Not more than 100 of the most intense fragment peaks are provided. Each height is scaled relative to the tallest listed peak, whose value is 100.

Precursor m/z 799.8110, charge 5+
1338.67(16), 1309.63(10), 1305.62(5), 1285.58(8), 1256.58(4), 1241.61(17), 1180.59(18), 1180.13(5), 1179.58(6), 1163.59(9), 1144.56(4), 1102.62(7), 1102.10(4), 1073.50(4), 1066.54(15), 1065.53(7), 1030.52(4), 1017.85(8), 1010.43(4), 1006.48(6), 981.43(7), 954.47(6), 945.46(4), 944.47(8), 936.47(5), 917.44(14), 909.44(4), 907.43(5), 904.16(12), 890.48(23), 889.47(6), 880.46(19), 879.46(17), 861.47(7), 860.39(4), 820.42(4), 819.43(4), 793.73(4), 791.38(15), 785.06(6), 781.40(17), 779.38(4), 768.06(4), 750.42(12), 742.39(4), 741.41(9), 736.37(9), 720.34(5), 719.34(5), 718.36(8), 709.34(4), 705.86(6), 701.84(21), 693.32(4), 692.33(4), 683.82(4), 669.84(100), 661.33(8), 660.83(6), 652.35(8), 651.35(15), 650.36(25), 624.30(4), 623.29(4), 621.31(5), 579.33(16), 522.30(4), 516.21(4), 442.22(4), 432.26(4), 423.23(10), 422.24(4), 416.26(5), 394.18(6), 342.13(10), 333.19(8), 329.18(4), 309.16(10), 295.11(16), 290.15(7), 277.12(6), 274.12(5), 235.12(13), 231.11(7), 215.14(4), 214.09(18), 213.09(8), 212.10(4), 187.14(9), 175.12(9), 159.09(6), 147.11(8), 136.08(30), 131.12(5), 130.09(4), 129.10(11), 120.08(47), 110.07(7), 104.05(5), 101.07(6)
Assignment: LC(cam)PHPLLRPPASAAPQAILC(cam)HPALQPDEYMAYLQR [fairly confident]
Mods: carbamidomethylation on C2 and carbamidomethylation on C20; Formula: C179H280N50O48S3; Theoretical neutral mass: 3994.0168 Da; Matched intensity: 24%; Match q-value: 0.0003; Species: Mus musculus; Measured neutral mass: 3994.019 Da; Order not fixed by the main ion series: L1-C2, P3-L6, L7-A14, P15-A17, I18-L24, P26-D27, L33-Q34
Peak labels: y1 (175.12) | y3 (416.26) | y4 (579.33) | y5 (650.36) | y6 (781.40) | y7 (944.47) | y8 (1073.50) | y10 (1285.58) | b2 (274.12) | b6 (718.36) | b14²⁺ (741.41) | b17²⁺ (889.47) | b24³⁺ (861.47) | b25³⁺ (904.16) | b28³⁺ (1017.85) | y15-H2O²⁺ (907.43) | b17-H2O²⁺ (880.46) | internal PDE (342.13) | imm(Q) (101.07) | imm(M) (104.05) | imm(H) (110.07) | imm(Y) (136.08)

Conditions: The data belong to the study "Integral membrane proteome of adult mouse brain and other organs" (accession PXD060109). The biological source of the sample is Mus musculus. Recorded for this sample: genotype: wild type; material: intestine; extract: integral membrane fraction (carbonate-extracted); time: adult. The digestion used trypsin.